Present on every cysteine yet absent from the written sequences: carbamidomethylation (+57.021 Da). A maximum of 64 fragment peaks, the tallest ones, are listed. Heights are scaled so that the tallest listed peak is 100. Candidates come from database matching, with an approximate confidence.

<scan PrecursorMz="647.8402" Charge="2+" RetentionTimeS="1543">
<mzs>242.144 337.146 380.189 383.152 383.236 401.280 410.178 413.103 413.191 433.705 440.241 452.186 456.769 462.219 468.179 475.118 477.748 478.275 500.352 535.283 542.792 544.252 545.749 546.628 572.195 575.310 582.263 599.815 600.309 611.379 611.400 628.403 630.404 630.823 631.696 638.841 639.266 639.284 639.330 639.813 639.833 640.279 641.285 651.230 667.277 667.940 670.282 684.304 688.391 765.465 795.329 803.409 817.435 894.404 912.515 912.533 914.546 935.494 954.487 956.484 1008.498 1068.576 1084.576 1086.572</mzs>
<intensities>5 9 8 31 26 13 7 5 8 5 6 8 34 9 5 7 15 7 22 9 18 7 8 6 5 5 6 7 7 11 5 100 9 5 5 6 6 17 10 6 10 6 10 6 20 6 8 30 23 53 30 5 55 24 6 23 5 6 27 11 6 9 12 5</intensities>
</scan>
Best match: (-17.03)-QVGDFHQVIIR (99%)
Modified residues: cyclisation to pyroglutamate on the N-terminus
Mass error: -13.2 ppm
Matched intensity: 54%
Bond coverage: 6 of 10
Order taken from the database: Q1-V2, G3-D4, I9-R11
Annotation: b4 383.152, y6++ 383.236, y3 401.280, FHQ internal 413.191, y7++ 456.769, HQVI internal 478.275, y4 500.352, y9++ 542.792, y5-NH3 611.379, y5 628.403, precursor-H2O++ 638.841, a6 639.284, precursor-NH3++ 639.330, precursor-NH3++ isotope 639.833, b6 667.277, y6 765.465, b7 795.329, b8 894.404, y7 912.533, y9 1084.576

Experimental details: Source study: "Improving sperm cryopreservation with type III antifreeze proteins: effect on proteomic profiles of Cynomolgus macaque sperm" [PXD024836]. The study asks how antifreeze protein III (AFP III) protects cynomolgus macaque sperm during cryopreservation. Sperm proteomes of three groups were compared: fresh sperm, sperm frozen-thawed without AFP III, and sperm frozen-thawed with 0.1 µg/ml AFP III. Sample conditions: organism: Macaca fascicularis; material: sperm. The sample was digested using trypsin. Instrument = timsTOF Pro.